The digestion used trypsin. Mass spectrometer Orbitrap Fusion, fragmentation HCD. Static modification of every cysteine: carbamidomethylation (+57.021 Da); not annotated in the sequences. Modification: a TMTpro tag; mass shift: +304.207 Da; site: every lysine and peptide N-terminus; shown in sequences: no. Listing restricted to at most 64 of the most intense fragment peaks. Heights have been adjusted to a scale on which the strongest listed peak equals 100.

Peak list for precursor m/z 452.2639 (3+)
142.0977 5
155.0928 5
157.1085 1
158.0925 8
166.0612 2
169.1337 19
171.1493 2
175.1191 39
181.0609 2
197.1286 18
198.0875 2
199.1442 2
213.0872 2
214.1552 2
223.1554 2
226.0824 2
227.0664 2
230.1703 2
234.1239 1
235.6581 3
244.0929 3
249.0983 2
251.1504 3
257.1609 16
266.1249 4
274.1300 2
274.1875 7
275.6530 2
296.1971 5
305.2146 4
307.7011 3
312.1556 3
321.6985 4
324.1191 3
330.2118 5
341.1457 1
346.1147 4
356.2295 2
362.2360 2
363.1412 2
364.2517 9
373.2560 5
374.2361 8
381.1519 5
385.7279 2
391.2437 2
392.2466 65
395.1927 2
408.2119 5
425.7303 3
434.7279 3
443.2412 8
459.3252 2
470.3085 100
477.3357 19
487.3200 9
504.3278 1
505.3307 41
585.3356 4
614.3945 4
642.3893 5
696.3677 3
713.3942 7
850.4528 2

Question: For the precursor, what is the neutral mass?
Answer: With 1.00728 as the proton mass, (m/z − 1.00728) × 3 = 1353.770 Da.

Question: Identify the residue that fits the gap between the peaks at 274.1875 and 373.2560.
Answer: The gap is 99.0685, which matches valine (V), residue mass 99.0684.

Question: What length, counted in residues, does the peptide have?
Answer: It has 9 residues.

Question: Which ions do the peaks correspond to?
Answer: 175.1191 = y1 +R, 274.1875 = y2 +V, 373.2560 = y3 +V, 470.3085 = y4 +P, 235.6581 = y4(2+), 585.3356 = y5 +D, 713.3942 = y6 +Q, 850.4528 = y7 +H, 425.7303 = y7(2+), 392.2466 = b1 +S, 505.3307 = b2 +L, 642.3893 = b3 +H, 321.6985 = b3(2+), 385.7279 = b4(2+) +Q, 443.2412 = b5(2+) +D, 157.1085 = y1-H2O, 158.0925 = y1-NH3, 257.1609 = y2-NH3, 356.2295 = y3-NH3, 696.3677 = y6-NH3, 487.3200 = b2-H2O, 434.7279 = b5-NH3(2+), 364.2517 = a1, 477.3357 = a2, 614.3945 = a3, 169.1337 = PV-CO internal, 171.1493 = VV-CO internal, 197.1286 = PV internal, 199.1442 = VV internal, 213.0872 = DP internal, 223.1554 = LH-CO internal, 244.0929 = QD internal, 251.1504 = LH internal, 266.1249 = HQ internal, 296.1971 = PVV internal, 312.1556 = DPV internal, 341.1457 = QDP internal, 381.1519 = HQD internal, 305.2146 = intact tag

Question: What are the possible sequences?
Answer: SLHQDPVVR
ID confidence: 99%

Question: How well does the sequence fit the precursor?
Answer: Error in ppm: +0.7 (calculated m/z 452.2636).

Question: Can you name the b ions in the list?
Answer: b1, b2, b3, b4 and b5.

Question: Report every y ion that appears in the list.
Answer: y1, y2, y3, y4, y5, y6 and y7.

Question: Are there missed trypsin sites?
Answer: No missed cleavages.